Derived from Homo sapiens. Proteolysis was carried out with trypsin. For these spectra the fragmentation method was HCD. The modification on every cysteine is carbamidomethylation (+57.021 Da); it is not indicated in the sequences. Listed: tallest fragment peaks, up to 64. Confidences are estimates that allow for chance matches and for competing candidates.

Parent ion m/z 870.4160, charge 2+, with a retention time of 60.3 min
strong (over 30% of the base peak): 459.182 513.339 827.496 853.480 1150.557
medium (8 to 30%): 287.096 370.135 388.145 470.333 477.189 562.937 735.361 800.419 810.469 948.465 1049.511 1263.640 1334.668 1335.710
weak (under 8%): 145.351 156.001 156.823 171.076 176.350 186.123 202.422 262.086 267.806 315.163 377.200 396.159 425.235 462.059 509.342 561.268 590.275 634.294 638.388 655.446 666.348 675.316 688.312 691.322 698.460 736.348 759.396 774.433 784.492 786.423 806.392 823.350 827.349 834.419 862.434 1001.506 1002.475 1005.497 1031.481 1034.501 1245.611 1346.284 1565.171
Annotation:
377.200 → y3 +TEK
634.294 → y5 +EQ
735.361 → y6 +T
834.419 → y7 +V
948.465 → y8 +N
1049.511 → y9 +T
1150.557 → y10 +T
1263.640 → y11 +L
1334.668 → y12 +A
477.189 → b5
590.275 → b6 +L
691.322 → b7 +T
1005.497 → b10 +TNV
1031.481 → y9-H2O
1245.611 → y11-H2O
287.096 → b3-H2O
388.145 → b4-H2O
459.182 → b5-H2O
315.163 → int(TNV)
Best hit: [Carbamyl]-SSSTALTTNVTEQTEK - 99%
Modifications: carbamylation on the N-terminus
Calculated mass: 1738.8221 Da
Precursor mass error: -2.7 ppm
Intensity explained: 39%
Cleavages seen: 9 of 15
Taxon: Homo sapiens
Order not shown by the fragments: S1-T4, E12-Q13, T14-K16